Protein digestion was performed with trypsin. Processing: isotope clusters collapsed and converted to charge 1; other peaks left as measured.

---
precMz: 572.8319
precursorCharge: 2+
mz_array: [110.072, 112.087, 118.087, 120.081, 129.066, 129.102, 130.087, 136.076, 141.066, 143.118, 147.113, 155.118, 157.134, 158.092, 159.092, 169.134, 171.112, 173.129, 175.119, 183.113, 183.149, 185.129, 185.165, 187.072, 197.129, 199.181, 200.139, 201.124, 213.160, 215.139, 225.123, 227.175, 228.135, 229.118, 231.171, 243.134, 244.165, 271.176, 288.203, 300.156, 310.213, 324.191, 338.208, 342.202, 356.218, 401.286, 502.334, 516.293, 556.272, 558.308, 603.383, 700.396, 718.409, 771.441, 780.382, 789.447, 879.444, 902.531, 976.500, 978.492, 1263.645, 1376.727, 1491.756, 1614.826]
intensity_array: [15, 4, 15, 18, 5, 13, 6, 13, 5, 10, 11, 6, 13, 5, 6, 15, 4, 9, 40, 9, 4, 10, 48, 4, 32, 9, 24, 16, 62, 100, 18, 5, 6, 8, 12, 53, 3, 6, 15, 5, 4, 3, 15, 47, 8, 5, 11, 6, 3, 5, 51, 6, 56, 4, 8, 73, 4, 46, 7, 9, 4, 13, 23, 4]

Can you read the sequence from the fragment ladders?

A neutral mass of 1143.649 Da follows from the precursor at m/z 572.8319 with charge 2+.

y-ion series, C-terminus onward, starting at 19.018 (water plus a proton):
y1 175.119: +156.101 = R
y2 288.203: +113.084 = L/I
y3 401.286: +113.083 = L/I
y4 502.334: +101.048 = T
y5 603.383: +101.049 = T
y6 718.409: +115.026 = D
y7 789.447: +71.038 = A
y8 902.531: +113.084 = L/I
From the end of the y ladder to the whole peptide (MH+): 242.13 = a mass that would fit E + L/I, or K + N

b series read N-terminus first; origin at a proton (1.007):
b2 243.134: +242.127 = a mass that would fit E + L/I, or K + N
b3 356.218: +113.084 = L/I

From these steps alone: <242.127>LADTTLLR. L = Leu or Ile.

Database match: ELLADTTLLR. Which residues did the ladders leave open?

EL accounts for the 242.127 gap (calc. 242.127).
The whole peptide comes to 1143.650 Da, against 1143.649 measured.

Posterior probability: 0.99
Peak annotations:
215.139 → a2
789.447 → y7
718.409 → y6
243.134 → b2
603.383 → y5
902.531 → y8
175.119 → y1
225.123 → b2-H2O
288.203 → y2
338.208 → b3-H2O
157.134 → LA-CO internal
502.334 → y4
185.129 → LA internal
199.181 → LL-CO internal
356.218 → b3
700.396 → y6-H2O
271.176 → y2-NH3
227.175 → LL internal
158.092 → y1-NH3
300.156 → LAD internal
401.286 → y3
771.441 → y7-H2O
112.087 → imm R-NH3
187.072 → AD internal